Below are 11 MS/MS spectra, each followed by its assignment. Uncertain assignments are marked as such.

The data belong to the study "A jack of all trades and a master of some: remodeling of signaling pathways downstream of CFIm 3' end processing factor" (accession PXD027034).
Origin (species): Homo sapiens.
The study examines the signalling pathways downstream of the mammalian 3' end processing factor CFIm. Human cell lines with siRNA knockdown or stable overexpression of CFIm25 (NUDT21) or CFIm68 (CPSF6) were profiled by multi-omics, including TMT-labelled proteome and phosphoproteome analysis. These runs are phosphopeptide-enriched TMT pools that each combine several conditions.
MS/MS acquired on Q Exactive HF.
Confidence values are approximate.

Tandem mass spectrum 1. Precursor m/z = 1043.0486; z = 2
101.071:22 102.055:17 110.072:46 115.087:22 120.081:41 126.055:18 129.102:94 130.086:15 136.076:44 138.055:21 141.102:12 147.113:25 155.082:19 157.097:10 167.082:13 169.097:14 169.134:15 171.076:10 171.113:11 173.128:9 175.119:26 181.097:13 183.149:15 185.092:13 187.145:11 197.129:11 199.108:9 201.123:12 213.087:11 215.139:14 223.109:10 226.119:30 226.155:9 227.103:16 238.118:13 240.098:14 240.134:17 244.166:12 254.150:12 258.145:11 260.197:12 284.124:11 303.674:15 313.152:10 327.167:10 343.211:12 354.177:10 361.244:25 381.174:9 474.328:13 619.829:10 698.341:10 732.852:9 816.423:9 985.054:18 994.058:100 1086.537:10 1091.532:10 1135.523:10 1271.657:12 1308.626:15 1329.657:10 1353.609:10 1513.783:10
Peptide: unknown

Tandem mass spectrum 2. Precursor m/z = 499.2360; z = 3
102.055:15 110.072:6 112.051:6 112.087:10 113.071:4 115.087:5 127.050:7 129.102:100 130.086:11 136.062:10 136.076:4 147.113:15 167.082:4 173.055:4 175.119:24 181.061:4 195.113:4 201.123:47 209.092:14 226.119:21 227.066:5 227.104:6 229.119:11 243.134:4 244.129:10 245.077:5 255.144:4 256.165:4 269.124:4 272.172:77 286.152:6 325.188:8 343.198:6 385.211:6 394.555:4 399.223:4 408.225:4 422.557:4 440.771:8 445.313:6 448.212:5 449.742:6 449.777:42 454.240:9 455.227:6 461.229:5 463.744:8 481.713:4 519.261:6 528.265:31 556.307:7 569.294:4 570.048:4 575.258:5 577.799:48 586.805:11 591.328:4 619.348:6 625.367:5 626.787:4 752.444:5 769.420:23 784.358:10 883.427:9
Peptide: DKVEENSVRS[Phospho]PR, 95%
Formula: C57H99N20O25P
Species: Homo sapiens
Residues the ladder does not order: D1-K2, N6-S10
Peaks accounted for: 272.17 is y(2); 577.80 is y(10)-98^2; 528.27 is y(9)-98^2; 175.12 is y(1); 226.12 is b(2)-18; 102.06 is Imm-E; 112.09 is Imm-R-17; 244.13 is b(2); 325.19 is b(3)-18; 463.74 is y(8)-98^2; 343.20 is b(3); 227.10 is b(2)-17; 448.21 is y(7)^2; 626.79 is y(10)^2; 399.22 is y(7)-98^2; 255.14 is y(2)-17

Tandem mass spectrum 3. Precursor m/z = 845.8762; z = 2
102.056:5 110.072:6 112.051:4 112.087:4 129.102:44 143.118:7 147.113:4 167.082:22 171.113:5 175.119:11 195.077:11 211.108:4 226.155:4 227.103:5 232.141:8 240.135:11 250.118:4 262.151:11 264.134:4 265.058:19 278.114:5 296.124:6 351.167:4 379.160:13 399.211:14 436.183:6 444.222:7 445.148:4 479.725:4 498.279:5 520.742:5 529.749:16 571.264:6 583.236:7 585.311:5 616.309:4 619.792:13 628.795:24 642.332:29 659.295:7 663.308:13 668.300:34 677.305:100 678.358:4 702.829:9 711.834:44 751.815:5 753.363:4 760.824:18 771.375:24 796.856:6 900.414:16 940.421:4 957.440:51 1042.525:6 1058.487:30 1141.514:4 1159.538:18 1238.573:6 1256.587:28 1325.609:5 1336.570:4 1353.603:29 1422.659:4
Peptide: AVPS[Phospho]PTTGEEGSVHSR, 98%
Formula: C66H108N21O29P
Species: Homo sapiens
Residues the ladder does not order: A1-V2, P3-S4
Peaks accounted for: 957.44 is y(9); 711.83 is y(14)-98^2; 1058.49 is y(10); 642.33 is y(6); 1256.59 is y(12); 771.38 is y(7); 628.80 is y(12)^2; 265.06 is internal PS[Phospho]; 1159.54 is y(11); 760.82 is y(14)^2; 900.41 is y(8); 529.75 is y(10)^2; 399.21 is y(3); 663.31 is y(13)-98^2; 619.79 is y(12)-18^2; 262.15 is y(2); 175.12 is y(1); 143.12 is a(2); 571.26 is y(11)-18^2; 110.07 is Imm-H; 1238.57 is y(12)-18; 498.28 is y(4); 102.06 is Imm-E; 520.74 is y(10)-18^2; 1325.61 is y(13)-98; 585.31 is y(5); 171.11 is b(2); 751.82 is y(14)-18^2; 753.36 is y(7)-18; 1422.66 is y(14)-98; 112.09 is Imm-R-17; 1141.51 is y(11)-18; 940.42 is y(9)-17

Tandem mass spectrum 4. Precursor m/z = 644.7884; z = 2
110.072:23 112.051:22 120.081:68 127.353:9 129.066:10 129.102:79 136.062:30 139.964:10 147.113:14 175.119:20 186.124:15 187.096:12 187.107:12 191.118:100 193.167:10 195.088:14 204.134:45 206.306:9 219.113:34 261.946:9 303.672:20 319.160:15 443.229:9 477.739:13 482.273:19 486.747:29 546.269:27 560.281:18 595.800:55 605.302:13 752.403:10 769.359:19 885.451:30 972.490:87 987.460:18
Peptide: AFSGS[Phospho]GNRLDGK, 98%
Formula: C50H82N17O21P
Species: Homo sapiens
Residues the ladder does not order: A1-F2, S3-L9
Peaks accounted for: 191.12 is a(2); 972.49 is y(10)-98; 129.10 is y(1)-18; 120.08 is Imm-F; 595.80 is parent-98^2; 204.13 is y(2); 219.11 is b(2); 885.45 is y(9)-98; 486.75 is y(10)-98^2; 560.28 is y(11)-98^2; 987.46 is b(10)-98; 319.16 is y(3); 186.12 is y(2)-18; 147.11 is y(1); 187.11 is y(2)-17; 443.23 is y(9)-98^2

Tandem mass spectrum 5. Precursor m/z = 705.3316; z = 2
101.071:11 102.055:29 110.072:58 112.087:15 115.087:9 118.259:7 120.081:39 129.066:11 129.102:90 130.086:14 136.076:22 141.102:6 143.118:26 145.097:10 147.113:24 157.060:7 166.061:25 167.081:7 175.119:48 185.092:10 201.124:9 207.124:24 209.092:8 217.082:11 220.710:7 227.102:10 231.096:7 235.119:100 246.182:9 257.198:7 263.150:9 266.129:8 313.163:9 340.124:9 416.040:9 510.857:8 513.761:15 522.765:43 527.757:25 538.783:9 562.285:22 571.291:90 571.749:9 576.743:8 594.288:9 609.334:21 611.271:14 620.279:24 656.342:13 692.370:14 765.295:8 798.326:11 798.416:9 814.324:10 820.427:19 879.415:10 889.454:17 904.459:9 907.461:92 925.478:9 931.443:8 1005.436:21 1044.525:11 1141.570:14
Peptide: GIPHSQT[Phospho]FSSIR, 90%
Formula: C58H93N18O21P
Species: Homo sapiens
Residues the ladder does not order: G1-I2, S5-T7, F8-I11
Peaks accounted for: 235.12 is internal PH; 907.46 is y(8)-98; 571.29 is y(10)-98^2; 110.07 is Imm-H; 175.12 is y(1); 522.77 is y(9)-98^2; 120.08 is Imm-F; 143.12 is a(2); 620.28 is y(10)^2; 207.12 is internal PH-28; 1005.44 is y(8); 609.33 is y(5); 820.43 is y(7)-98; 112.09 is Imm-R-17; 1141.57 is y(10)-98; 611.27 is y(10)-18^2; 692.37 is y(6)-98; 656.34 is parent-98^2; 1044.53 is y(9)-98; 101.07 is Imm-Q; 571.75 is y(9)^2; 201.12 is internal SI

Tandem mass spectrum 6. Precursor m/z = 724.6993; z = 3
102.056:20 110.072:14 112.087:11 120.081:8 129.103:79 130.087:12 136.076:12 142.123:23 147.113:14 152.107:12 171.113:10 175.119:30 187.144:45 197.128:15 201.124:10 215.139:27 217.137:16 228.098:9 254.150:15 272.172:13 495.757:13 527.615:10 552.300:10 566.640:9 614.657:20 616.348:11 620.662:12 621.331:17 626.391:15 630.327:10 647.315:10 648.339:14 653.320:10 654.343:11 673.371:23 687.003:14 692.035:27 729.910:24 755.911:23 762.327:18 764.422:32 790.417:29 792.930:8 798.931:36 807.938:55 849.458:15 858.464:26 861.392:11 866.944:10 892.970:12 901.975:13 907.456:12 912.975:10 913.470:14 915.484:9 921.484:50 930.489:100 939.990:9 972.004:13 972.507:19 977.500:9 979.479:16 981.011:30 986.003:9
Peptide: LTGSTSS[Phospho]LNKLSVQSSGNRR, 95%; or LTGSTS[Phospho]SLNKLSVQSSGNRR, 5%
The peaks do not settle the modification site.
Formula: C84H151N30O35P
Species: Homo sapiens
Residues the ladder does not order: G3-S4, T5-S7, S12-R19
Peaks accounted for under the best match: 930.49 is y(18)-98^2; 807.94 is y(15)-98^2; 187.14 is a(2); 764.42 is y(14)-98^2; 981.01 is y(19)-98^2; 175.12 is y(1); 215.14 is b(2); 692.04 is parent-98^3; 858.46 is y(16)-98^2; 729.91 is y(13)^2; 673.37 is y(12)^2; 972.51 is y(9)-18; 979.48 is y(18)^2; 254.15 is b(3)-18; 197.13 is b(2)-18; 687.00 is y(19)^3; 495.76 is y(9)^2; 901.98 is y(17)-98^2; 907.46 is y(16)^2; 616.35 is y(11)^2; 112.09 is Imm-R-17; 653.32 is y(18)^3; 552.30 is y(10)^2; 201.12 is internal LS

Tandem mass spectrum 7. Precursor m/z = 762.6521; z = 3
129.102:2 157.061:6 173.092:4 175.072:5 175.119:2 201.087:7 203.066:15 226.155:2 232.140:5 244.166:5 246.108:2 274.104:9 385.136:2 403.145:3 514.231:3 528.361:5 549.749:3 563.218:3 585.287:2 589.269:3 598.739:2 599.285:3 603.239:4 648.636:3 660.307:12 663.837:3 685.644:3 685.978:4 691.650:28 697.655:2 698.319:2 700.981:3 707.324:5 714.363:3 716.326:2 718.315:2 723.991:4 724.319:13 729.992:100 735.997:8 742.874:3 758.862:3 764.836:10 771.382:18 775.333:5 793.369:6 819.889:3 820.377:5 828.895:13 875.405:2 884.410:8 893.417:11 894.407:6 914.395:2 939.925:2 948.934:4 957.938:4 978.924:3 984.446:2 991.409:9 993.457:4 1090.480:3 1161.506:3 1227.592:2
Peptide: DERSDS[Phospho]RAQAVSEDAGGNEGR, 98%
Formula: C83H137N32O42P
Species: Homo sapiens
Residues the ladder does not order: E2-D5, R7-Q9, S12-E13, G16-E19
Peaks accounted for: 729.99 is parent-98^3; 203.07 is internal SD; 724.32 is y(20)^3; 660.31 is y(7); 764.84 is b(14)-98^2; 991.41 is y(10); 793.37 is y(16)-98^2; 894.41 is y(18)-98^2; 707.32 is b(13)-98^2; 775.33 is y(8); 175.07 is internal SD-28; 232.14 is y(2); 603.24 is b(5); 589.27 is y(6); 514.23 is y(5)-18; 549.75 is b(10)-98^2; 403.15 is internal SEDA; 563.22 is b(9)^2; 1090.48 is y(11); 1161.51 is y(12); 758.86 is y(15)^2; 978.92 is b(19)-98^2; 599.29 is b(11)-98^2; 598.74 is b(10)^2; 175.12 is y(1); 914.40 is b(18)-98^2

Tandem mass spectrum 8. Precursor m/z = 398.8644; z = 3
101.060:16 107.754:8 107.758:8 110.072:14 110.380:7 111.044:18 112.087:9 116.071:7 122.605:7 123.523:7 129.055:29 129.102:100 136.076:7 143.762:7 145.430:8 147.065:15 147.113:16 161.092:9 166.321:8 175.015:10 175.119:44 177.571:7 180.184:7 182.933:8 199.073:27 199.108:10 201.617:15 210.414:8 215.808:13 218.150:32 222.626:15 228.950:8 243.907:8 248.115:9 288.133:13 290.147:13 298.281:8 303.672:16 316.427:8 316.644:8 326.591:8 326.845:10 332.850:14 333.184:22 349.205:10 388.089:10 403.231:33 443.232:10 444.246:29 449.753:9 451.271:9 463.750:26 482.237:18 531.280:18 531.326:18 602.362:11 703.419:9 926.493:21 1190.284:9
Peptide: unknown

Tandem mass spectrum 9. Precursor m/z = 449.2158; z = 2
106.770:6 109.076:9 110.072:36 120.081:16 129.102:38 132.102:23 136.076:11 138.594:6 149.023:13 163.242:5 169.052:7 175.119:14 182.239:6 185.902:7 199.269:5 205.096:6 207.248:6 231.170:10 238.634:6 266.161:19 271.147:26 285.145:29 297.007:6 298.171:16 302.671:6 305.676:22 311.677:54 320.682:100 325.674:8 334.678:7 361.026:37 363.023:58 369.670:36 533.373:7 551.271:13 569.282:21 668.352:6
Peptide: HKSS[Phospho]FVI, 70%; or HKS[Phospho]SFVI, 25%
The peaks do not settle the modification site.
Species: Homo sapiens
Peaks accounted for under the best match: 110.07 is Imm-H; 285.15 is b(5)-98^2; 132.10 is y(1); 569.28 is b(5)-98; 266.16 is b(2); 120.08 is Imm-F; 231.17 is y(2); 334.68 is b(6)-98^2; 668.35 is b(6)-98

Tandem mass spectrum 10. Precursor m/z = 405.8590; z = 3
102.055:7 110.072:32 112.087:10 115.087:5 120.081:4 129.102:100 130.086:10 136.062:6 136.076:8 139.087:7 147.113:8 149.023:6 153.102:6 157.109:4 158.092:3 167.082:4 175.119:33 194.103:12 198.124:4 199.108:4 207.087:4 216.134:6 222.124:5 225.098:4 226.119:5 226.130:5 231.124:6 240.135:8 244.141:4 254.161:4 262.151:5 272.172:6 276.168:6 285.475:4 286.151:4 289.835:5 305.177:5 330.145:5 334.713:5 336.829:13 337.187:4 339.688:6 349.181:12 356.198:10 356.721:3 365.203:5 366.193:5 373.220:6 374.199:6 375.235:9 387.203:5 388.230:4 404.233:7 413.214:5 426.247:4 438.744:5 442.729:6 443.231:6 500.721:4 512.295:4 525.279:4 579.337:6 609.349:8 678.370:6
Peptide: SKHSS[Phospho]PHISR, 90%; or SKHS[Phospho]SPHISR, 5%
The peaks do not settle the modification site.
Formula: C47H79N18O18P
Species: Homo sapiens
Residues the ladder does not order: S1-K2, H3-S5
Peaks accounted for under the best match: 175.12 is y(1); 110.07 is Imm-H; 112.09 is Imm-R-17; 375.24 is y(3); 609.35 is y(5); 216.13 is b(2); 339.69 is y(6)-98^2; 678.37 is y(6)-98; 262.15 is y(2); 305.18 is y(5)^2; 199.11 is b(2)-17; 157.11 is y(1)-18; 512.30 is y(4); 198.12 is b(2)-18; 244.14 is y(2)-18; 500.72 is y(8)^2; 158.09 is y(1)-17

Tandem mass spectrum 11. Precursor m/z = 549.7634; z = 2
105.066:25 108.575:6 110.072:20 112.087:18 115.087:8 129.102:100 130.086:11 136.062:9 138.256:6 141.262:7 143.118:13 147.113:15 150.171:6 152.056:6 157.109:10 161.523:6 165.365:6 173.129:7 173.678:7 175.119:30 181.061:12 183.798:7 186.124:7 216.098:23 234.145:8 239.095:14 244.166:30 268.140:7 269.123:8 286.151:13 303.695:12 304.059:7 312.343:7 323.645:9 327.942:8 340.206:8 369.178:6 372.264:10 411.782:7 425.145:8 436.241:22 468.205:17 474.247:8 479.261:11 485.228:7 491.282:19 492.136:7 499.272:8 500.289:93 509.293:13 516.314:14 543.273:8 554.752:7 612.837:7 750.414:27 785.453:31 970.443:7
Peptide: SQS[Phospho]SLSGKPK, 50%; or SQSS[Phospho]LSGKPK, 45%
The peaks do not settle the modification site.
Species: Homo sapiens
Peaks accounted for under the best match: 129.10 is y(1)-18; 785.45 is y(8)-98; 244.17 is y(2); 216.10 is b(2); 147.11 is y(1); 516.31 is y(5); 130.09 is y(1)-17; 372.26 is y(3)